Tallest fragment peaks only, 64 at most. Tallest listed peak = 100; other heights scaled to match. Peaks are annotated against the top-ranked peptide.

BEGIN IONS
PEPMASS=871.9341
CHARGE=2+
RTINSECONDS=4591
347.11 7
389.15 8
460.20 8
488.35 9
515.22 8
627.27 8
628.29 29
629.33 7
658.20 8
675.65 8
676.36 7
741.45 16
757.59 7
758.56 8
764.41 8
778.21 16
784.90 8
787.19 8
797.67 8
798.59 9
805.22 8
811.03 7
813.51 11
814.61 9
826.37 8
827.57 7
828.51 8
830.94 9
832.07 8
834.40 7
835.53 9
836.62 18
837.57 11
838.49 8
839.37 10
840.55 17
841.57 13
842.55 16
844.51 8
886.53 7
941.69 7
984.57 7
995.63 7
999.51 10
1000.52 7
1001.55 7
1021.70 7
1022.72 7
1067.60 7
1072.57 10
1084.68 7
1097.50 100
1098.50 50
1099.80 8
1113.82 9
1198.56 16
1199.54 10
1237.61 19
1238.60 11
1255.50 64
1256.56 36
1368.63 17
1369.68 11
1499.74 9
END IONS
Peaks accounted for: 627.27 y5 | 741.45 y6 +N | 1097.50 y9 +PQM | 1198.56 y10 +T | 1255.50 y11 +G | 1368.63 y12 +I | 758.56 y13++ +F | 488.35 b5 | 1237.61 y11-H2O | 813.51 y15-H2O++ | 984.57 b10-H2O | 347.11 a4 | 460.20 a5 | 628.29 b7-H2O or y11++ | 1098.50 y9 isotope | 1199.54 y10 isotope | 1238.60 y11-H2O isotope | 1256.56 y11 isotope | 1369.68 y12 isotope
Ranked matches:
- VAGFIGTPQMNFFDAK (prob. 99%)
Elemental formula: C81H119N19O22S; Monoisotopic mass: 1741.8498 Da; Mass error: +2.2 ppm; Share of listed intensity explained: 52%; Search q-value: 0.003; Observed mass: 1741.854 Da; Specificity: one end was not made by the enzyme; Order not fixed by the main ion series: V1-G3, P8-M10, F12-K16

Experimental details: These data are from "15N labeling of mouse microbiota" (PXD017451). Sample conditions: organism: Mus musculus gut microbiota; material: stool; treatment: 15N-labelled diet; mixture: labelled sample plus unlabelled day 0 reference. The proteins underwent trypsin digestion. The measurements used LTQ Orbitrap Elite as the mass spectrometer and CID for fragmentation. Fragment m/z values are accurate only to about 0.5.